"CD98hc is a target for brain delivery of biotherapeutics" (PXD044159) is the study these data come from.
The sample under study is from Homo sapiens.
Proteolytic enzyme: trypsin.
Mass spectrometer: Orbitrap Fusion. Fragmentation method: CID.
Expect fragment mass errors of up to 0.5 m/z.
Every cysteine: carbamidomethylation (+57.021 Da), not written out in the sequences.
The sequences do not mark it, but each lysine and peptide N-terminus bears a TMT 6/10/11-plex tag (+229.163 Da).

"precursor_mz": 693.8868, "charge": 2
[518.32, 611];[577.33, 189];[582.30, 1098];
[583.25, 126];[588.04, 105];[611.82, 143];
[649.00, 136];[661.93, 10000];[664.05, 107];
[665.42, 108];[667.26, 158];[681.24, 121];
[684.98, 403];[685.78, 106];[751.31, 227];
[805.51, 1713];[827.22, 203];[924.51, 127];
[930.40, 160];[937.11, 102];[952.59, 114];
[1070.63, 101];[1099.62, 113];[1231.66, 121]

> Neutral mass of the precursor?
In daltons, 1385.759, from (m/z − 1.00728) × 2.

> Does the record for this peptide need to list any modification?
Yes, the peptide carries oxidation on M7.

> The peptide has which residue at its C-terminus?
R, that is, arginine.

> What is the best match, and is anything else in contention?
SFILDFM[+15.9949]LR - fairly high; alternatively SFLLDFM[+15.9949]LR - very low
These differ only by I and L, which have the same mass.

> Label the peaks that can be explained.
582.30 (y4+), 805.51 (b5+), 952.59 (b6+ +F), 1099.62 (b7+ +M[+15.9949]), 684.98 (precursor-H2O++), 583.25 (y4+ iso1)